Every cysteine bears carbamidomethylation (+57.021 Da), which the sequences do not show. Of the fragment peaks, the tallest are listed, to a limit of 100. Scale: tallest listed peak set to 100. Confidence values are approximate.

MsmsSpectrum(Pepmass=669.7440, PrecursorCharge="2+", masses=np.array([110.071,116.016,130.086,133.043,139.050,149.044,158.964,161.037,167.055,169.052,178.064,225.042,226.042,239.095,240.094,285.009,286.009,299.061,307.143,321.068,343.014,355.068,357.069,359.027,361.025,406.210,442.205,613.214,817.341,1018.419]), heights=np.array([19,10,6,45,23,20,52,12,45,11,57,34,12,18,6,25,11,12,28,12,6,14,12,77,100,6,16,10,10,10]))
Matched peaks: 110.071 (imm H) | 130.086 (y1-NH3+) | 133.043 (a1+) | 307.143 (y2+) | 321.068 (b2+) | 406.210 (y3+) | 817.341 (y7+) | 1018.419 (y9+)
Best candidate: CCSNGCGHVCK, strong, 90%
Mods: only the fixed ones
Calculated mass: 1337.4733 Da
Intensity explained: 19%
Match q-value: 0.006
Neutral mass: 1337.473 Da
Residues the ladder does not order: S3-N4, G5-H8, C10-K11

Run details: The material is from Rattus norvegicus. Sample conditions: method: nanoLC-MS/MS, data-dependent acquisition, label-free. For digestion, trypsin was used.